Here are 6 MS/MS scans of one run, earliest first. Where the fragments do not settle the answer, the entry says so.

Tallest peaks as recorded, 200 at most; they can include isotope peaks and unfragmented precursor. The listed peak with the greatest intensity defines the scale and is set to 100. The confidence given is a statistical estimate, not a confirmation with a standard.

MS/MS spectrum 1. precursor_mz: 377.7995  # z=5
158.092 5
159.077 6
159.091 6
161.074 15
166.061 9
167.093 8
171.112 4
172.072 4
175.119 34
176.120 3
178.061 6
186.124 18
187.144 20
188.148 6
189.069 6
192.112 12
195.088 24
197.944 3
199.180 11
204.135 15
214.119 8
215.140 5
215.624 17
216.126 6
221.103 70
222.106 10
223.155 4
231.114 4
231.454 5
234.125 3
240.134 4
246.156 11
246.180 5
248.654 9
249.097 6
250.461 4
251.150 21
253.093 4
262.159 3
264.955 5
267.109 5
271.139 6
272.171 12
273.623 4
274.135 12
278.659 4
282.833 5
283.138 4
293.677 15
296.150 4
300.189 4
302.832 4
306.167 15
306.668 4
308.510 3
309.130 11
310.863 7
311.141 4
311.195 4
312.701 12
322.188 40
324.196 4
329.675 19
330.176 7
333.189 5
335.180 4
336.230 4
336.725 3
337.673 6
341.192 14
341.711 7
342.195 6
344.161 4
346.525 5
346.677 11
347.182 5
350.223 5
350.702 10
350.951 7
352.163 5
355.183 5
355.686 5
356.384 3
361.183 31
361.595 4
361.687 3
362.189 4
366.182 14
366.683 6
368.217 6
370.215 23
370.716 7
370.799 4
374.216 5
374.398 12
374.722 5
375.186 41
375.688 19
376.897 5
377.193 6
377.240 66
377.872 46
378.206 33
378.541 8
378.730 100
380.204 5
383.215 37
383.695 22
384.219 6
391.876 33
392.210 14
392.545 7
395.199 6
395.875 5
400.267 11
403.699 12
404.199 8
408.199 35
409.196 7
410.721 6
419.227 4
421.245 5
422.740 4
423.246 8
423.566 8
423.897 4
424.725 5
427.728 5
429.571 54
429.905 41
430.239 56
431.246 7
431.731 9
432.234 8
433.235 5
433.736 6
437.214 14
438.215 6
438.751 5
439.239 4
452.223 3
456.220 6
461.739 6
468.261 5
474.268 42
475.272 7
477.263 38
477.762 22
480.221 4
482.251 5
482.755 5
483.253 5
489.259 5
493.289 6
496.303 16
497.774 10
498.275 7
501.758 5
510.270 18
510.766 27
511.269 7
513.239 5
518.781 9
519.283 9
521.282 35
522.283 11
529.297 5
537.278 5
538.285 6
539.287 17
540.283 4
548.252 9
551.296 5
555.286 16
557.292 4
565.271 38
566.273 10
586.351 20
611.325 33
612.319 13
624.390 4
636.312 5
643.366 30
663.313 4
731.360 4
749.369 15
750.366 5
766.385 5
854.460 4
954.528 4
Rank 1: (cam)-TKEHVNVGTIGHVDHGK
How sure: very low, 35%
Alternatives: TKEH(cam)VNVGTIGHVDHGK - very low, 25%; TKE(cam)HVNVGTIGHVDHGK - very low, 20%; TK(cam)EHVNVGTIGHVDHGK - very low, 5%
Same sequence; the site is what is uncertain.
Assigned peaks (first sequence): b1 = 159.08 | y2-H2O = 186.12 | y2 = 204.14 | y6³⁺ = 231.45 | y7³⁺ = 250.46 | y6-H2O²⁺ = 337.67 | y3 = 341.19 | y3 iso1 = 342.20 | y6²⁺ = 346.68 | y6²⁺ iso1 = 347.18 | y7-H2O²⁺ = 366.18 | y7-H2O²⁺ iso1 = 366.68 | precursor-NH3⁵⁺ = 374.40 | y7²⁺ = 375.19 | y7²⁺ iso1 = 375.69 | b6²⁺ = 383.70 | y8²⁺ = 431.73 | y8²⁺ iso1 = 432.23 | y4 = 456.22 | b8²⁺ = 461.74 | b13³⁺ = 477.26 | y9²⁺ = 482.25 | y9²⁺ iso1 = 482.76 | y9²⁺ iso2 = 483.25 | y10-H2O²⁺ = 501.76 | y10²⁺ = 510.77 | y10²⁺ iso1 = 511.27 | y5-H2O = 537.28 | y11-H2O²⁺ = 551.30 | y5 = 555.29 | y7-H2O = 731.36 | y7 = 749.37 | y7 iso1 = 750.37 | b6 = 766.39

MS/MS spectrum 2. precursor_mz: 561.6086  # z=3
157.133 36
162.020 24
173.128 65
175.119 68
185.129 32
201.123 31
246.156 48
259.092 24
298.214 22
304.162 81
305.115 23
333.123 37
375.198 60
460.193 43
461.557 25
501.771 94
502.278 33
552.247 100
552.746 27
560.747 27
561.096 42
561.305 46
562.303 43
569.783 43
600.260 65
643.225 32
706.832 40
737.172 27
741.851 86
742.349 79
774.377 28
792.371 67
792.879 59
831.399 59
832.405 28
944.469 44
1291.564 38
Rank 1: VTAGDTH(cam)LGGANIDER
How sure: medium, 70%
Assigned peaks: a2 = 173.13 | y1 = 175.12 | b2 = 201.12 | y2 = 304.16 | y10²⁺ = 569.78 | y14²⁺ = 741.85 | y14²⁺ iso1 = 742.35 | y7 = 774.38 | y15²⁺ = 792.37 | y15²⁺ iso1 = 792.88 | y8 = 831.40 | y8 iso1 = 832.41 | y9 = 944.47

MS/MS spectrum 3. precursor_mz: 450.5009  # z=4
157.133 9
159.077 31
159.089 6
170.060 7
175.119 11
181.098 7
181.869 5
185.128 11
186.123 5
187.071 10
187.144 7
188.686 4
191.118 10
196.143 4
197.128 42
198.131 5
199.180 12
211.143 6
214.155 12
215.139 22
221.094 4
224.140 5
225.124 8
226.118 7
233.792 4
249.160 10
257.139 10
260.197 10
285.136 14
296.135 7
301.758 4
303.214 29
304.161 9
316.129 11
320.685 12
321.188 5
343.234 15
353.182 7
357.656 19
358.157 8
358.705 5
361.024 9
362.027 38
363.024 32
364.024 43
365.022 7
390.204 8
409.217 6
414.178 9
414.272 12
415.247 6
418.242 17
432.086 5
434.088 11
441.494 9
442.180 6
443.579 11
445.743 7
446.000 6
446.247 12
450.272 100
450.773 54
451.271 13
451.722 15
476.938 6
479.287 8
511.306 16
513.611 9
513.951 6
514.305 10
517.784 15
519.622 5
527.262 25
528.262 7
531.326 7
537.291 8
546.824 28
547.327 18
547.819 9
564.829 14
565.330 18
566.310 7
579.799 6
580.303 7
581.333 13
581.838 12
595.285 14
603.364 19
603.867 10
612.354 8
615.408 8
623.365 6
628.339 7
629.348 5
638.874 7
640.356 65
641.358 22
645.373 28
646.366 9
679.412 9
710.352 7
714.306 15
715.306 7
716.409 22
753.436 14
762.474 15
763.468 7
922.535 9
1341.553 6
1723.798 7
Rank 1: QIEINKENIANLDKR isolated at M+1
How sure: fairly high, 95%
Order taken from the database: Q1-I2, E3-N8
Assigned peaks: y1 = 175.12 | a2 = 214.16 | b2-H2O = 224.14 | b2-NH3 = 225.12 | y2 = 303.21 | b3-H2O = 353.18 | y6²⁺ = 358.71 | y7²⁺ = 415.25 | y3 = 418.24 | precursor-H2O⁴⁺ = 445.74 | precursor-NH3⁴⁺ = 446.00 | precursor-NH3⁴⁺ iso1 = 446.25 | y4-NH3 = 514.31 | y13³⁺ = 519.62 | y4 = 531.33 | b5-H2O = 580.30 | y5-NH3 = 628.34 | y5-NH3 iso1 = 629.35 | y5 = 645.37 | y6 = 716.41

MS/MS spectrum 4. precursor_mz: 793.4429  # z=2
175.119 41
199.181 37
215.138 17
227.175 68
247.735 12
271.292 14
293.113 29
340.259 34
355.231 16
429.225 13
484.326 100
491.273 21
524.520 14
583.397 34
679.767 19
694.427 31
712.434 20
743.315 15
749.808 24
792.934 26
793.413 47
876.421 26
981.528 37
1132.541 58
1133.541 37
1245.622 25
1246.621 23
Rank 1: LIILGAQWGDEGKGK isolated at M+1
How sure: fairly high, 90%
Order taken from the database: G5-Q7, W8-K15
Assigned peaks: a2 = 199.18 | b2 = 227.18 | b3 = 340.26 | int. ILGA = 355.23 | y8 = 876.42 | y11 = 1132.54 | y11 iso1 = 1133.54 | y12 = 1245.62 | y12 iso1 = 1246.62

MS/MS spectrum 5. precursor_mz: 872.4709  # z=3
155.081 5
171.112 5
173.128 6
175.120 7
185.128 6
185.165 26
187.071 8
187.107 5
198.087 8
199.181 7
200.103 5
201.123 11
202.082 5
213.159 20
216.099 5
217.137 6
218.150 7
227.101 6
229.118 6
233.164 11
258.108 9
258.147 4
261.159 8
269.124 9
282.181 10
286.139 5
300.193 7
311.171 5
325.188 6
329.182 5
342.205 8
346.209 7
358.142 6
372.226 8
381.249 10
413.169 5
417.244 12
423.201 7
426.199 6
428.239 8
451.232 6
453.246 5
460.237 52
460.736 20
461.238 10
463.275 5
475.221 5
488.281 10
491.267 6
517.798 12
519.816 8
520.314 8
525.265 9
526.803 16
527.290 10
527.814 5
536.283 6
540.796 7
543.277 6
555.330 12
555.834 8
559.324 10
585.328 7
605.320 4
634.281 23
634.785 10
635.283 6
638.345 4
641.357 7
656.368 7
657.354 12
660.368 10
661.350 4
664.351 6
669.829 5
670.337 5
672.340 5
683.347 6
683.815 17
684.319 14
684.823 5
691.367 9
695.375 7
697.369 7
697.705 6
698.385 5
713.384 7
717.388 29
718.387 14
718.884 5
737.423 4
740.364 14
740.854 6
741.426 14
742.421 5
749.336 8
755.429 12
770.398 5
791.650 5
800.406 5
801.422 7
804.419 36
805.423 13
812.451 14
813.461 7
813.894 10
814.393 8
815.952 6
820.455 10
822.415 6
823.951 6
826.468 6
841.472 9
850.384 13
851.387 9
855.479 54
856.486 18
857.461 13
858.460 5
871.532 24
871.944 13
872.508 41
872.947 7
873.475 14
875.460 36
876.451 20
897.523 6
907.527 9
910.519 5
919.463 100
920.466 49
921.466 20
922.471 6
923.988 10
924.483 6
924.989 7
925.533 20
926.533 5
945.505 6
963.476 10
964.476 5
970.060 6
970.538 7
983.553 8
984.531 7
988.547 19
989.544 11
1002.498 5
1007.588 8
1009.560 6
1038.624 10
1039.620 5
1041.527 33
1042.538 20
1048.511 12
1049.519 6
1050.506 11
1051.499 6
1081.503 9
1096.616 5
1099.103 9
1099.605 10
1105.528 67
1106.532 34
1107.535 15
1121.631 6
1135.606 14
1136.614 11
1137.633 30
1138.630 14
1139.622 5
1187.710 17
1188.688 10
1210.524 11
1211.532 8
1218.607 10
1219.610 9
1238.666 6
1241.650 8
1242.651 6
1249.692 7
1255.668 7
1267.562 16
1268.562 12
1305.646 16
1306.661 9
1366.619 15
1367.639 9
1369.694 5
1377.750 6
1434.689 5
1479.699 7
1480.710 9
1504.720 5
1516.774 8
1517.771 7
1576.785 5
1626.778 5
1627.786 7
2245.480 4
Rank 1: IVSVGEAVGIIAAQSIGEPGTQLTM(ox)R isolated at M+2
How sure: high, 99%
Order taken from the database: I1-V2, V4-E6, A13-Q14, G20-T21, T24-M25
Assigned peaks: y1 = 175.12 | a2 = 185.17 | b2 = 213.16 | int. GEA = 258.11 | int. SIG = 258.15 | b3-H2O = 282.18 | int. VGE = 286.14 | b3 = 300.19 | int. QSI-H2O = 311.17 | int. QSI = 329.18 | b4-H2O = 381.25 | y3 = 423.20 | y8-CH4SO²⁺ = 428.24 | y8-H2O²⁺ = 451.23 | y8²⁺ = 460.24 | y8²⁺ iso1 = 460.74 | y8²⁺ iso2 = 461.24 | y4 = 536.28 | b6 = 585.33 | b7-H2O = 638.35 | b7 = 656.37 | y5 = 664.35 | b8-H2O = 737.42 | b8 = 755.43 | b9 = 812.45 | b9 iso1 = 813.46 | y7 = 822.42 | b10-H2O = 907.53 | y8 = 919.46 | y8 iso1 = 920.47 | y8 iso2 = 921.47 | y8 iso3 = 922.47 | b10 = 925.53 | b10 iso1 = 926.53 | b11 = 1038.62 | b11 iso1 = 1039.62 | y10-CH4SO = 1041.53 | y10-CH4SO iso1 = 1042.54 | y9 = 1048.51 | y9 iso1 = 1049.52 | y10 = 1105.53 | y10 iso1 = 1106.53 | y10 iso2 = 1107.54 | y11 = 1218.61 | y11 iso1 = 1219.61 | y25-H2O²⁺ = 1241.65 | y12 = 1305.65 | y14 = 1504.72

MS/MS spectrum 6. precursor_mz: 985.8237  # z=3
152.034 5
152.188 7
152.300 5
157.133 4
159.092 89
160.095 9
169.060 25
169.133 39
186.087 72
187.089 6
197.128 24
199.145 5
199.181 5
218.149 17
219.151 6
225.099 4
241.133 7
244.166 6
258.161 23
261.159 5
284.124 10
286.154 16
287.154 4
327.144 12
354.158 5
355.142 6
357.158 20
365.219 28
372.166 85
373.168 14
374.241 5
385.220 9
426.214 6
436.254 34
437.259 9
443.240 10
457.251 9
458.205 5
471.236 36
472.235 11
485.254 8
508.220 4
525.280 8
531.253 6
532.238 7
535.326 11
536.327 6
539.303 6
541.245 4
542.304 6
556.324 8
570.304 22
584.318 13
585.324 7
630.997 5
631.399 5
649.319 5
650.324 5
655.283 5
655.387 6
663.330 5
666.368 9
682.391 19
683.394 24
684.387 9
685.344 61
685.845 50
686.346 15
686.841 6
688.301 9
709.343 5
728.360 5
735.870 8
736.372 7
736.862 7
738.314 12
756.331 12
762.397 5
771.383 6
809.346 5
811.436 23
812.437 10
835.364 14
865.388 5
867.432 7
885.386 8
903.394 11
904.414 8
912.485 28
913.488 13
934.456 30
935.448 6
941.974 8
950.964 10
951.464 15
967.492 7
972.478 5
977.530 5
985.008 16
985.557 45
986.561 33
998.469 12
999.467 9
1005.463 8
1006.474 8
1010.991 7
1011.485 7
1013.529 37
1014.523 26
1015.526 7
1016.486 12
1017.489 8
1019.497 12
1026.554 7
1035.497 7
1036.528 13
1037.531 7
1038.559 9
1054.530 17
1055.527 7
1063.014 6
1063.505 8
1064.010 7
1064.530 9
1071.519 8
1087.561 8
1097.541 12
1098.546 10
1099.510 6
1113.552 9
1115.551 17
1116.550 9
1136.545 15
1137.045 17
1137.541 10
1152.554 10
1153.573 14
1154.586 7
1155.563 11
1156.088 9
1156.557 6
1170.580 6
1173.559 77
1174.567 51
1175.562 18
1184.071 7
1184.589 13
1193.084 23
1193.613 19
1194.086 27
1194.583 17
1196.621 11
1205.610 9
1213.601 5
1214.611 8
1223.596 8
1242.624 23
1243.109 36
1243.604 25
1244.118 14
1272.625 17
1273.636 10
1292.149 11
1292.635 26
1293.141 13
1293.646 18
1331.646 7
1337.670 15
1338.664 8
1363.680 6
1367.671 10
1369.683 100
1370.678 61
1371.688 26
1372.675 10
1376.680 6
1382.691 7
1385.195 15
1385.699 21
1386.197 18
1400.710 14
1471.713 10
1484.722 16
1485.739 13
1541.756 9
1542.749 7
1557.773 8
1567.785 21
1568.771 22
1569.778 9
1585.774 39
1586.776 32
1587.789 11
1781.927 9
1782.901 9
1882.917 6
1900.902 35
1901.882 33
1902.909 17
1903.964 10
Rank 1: GQWVVLFSHPADFTPVC(cam)TTEFVAFAK isolated at M+1
How sure: high, 99%
Order taken from the database: G1-Q2, P10-D12, A25-K26
Assigned peaks: imm(W) = 159.09 | imm(W) iso1 = 160.10 | b2-NH3 = 169.06 | int. PV-CO = 169.13 | b2 = 186.09 | b2 iso1 = 187.09 | int. PV = 197.13 | int. VV = 199.15 | y2 = 218.15 | y2 iso1 = 219.15 | int. SH = 225.10 | int. WV-CO = 258.16 | int. LF = 261.16 | int. PAD = 284.12 | int. WV = 286.15 | int. WV iso1 = 287.15 | b3-H2O = 354.16 | b3-NH3 = 355.14 | int. PVC(cam) = 357.16 | y3 = 365.22 | b3 = 372.17 | b3 iso1 = 373.17 | y4 = 436.25 | y4 iso1 = 437.26 | a4 = 443.24 | int. TPVC(cam) = 458.21 | b4 = 471.24 | b4 iso1 = 472.24 | int. LFSH = 485.25 | int. PADFT = 532.24 | y5 = 535.33 | y5 iso1 = 536.33 | b5 = 570.30 | b6-NH3 = 666.37 | y6 = 682.39 | b6 = 683.39 | y12²⁺ = 685.34 | y12²⁺ iso1 = 685.85 | y12²⁺ iso2 = 686.35 | y12²⁺ iso3 = 686.84 | int. PVC(cam)TTE = 688.30 | y13²⁺ = 735.87 | y13²⁺ iso1 = 736.37 | y7 = 811.44 | y7 iso1 = 812.44 | y8 = 912.49 | y8 iso1 = 913.49 | y17²⁺ = 950.96 | y17²⁺ iso1 = 951.46 | y18-NH3²⁺ = 1010.99 | y18-NH3²⁺ iso1 = 1011.49 | y9 = 1013.53 | y9 iso1 = 1014.52 | y9 iso2 = 1015.53 | y18²⁺ = 1019.50 | a9 = 1026.55 | b9-H2O = 1036.53 | b9-H2O iso1 = 1037.53 | b9 = 1054.53 | b9 iso1 = 1055.53 | y19²⁺ = 1063.01 | y20²⁺ = 1136.55 | y20²⁺ iso1 = 1137.05 | y20²⁺ iso2 = 1137.54 | y10-H2O = 1155.56 | y10-H2O iso1 = 1156.56 | y10 = 1173.56 | y10 iso1 = 1174.57 | y10 iso2 = 1175.56 | y21-H2O²⁺ = 1184.07 | y21-NH3²⁺ = 1184.59 | y21²⁺ = 1193.08 | b11-NH3 = 1205.61 | y22²⁺ = 1242.62 | y11 = 1272.63 | y11 iso1 = 1273.64 | y23²⁺ = 1292.15 | b12 = 1337.67 | b12 iso1 = 1338.66 | y12 = 1369.68 | y12 iso1 = 1370.68 | y12 iso2 = 1371.69 | y24-NH3²⁺ = 1376.68 | y24²⁺ = 1385.20 | y24²⁺ iso1 = 1385.70 | y24²⁺ iso2 = 1386.20 | b13 = 1484.72 | b14-H2O = 1567.79 | b14-NH3 = 1568.77 | b14-NH3 iso1 = 1569.78 | b14 = 1585.77 | b14 iso1 = 1586.78 | b14 iso2 = 1587.79 | b16 = 1781.93 | y17-H2O = 1882.92 | y17 = 1900.90

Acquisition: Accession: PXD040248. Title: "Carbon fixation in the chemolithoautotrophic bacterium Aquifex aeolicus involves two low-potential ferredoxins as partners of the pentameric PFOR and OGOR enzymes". This sample is of Aquifex aeolicus origin. Experimental condition: strain: VF5; material: cells; medium: SME mineral medium with H2/CO2 and thiosulfate; time: late exponential phase; extract: soluble fraction. Digestion enzyme: trypsin. Precursors were fragmented using HCD; instrument: Q Exactive.